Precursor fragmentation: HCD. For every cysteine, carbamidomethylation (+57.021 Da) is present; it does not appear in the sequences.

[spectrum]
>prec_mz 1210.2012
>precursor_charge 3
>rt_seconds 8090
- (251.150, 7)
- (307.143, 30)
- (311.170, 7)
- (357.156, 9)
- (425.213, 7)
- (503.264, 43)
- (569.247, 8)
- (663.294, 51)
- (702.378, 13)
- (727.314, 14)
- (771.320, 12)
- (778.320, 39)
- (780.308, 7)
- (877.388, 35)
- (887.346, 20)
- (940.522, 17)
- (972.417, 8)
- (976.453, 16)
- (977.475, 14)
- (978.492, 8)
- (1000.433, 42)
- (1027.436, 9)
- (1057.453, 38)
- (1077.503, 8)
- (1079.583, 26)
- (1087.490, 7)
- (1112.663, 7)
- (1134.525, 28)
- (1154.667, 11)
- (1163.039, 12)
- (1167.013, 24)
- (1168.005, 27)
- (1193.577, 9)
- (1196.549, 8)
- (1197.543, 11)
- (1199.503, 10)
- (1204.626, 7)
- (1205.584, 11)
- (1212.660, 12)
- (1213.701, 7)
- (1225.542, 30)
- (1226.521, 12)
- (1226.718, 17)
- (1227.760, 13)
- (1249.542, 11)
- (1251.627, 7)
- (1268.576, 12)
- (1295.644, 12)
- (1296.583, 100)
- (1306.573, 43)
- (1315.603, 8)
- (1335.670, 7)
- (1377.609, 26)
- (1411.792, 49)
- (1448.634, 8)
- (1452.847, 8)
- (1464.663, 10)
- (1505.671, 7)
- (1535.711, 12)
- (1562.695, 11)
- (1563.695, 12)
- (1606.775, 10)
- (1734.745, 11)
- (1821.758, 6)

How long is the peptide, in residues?
A total of 38 residues.

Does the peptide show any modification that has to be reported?
No, there is none to report.

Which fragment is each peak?
y2 (307.143) | y4 (503.264) | y5 (663.294) | y6 (778.320) | y7 (877.388) | y8 (976.453) | y9 (1077.503) | y10 (1134.525) | y11 (1249.542) | y12 (1306.573) | y13 (1377.609) | y14 (1448.634) | y15 (1505.671) | y16 (1562.695) | y18 (1734.745) | y19 (1821.758) | y25²⁺ (1167.013) | b2 (251.150) | b5 (569.247) | b7 (727.314) | b8 (887.346) | b9 (1000.433) | b10 (1057.453) | b12 (1225.542) | b13 (1296.583) | b15 (1464.663) | b16 (1535.711) | a12 (1197.543) | a13 (1268.576) | int(AAPA) (311.170) | int(CPV) (357.156) | int(PAAAN) (425.213) | y16 iso1 (1563.695)

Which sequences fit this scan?
LHSACSACLGPAAPAAANSSGDGGAAGDGTVVDCPVCK
Confidence: firm

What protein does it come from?
Transcription intermediary factor 1-beta (TRIM28, Q13263), residues 84 to 121.

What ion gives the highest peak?
m/z 1296.583, ion b13, the first 13 residues (LHSACSACLGPAA), charge 1+.

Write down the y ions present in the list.
y2, y4, y5, y6, y7, y8, y9, y10, y11, y12, y13, y14, y15, y16, y18, y19 and y25.

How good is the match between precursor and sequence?
theoretical_mz=1210.2010; error=+0.2 ppm.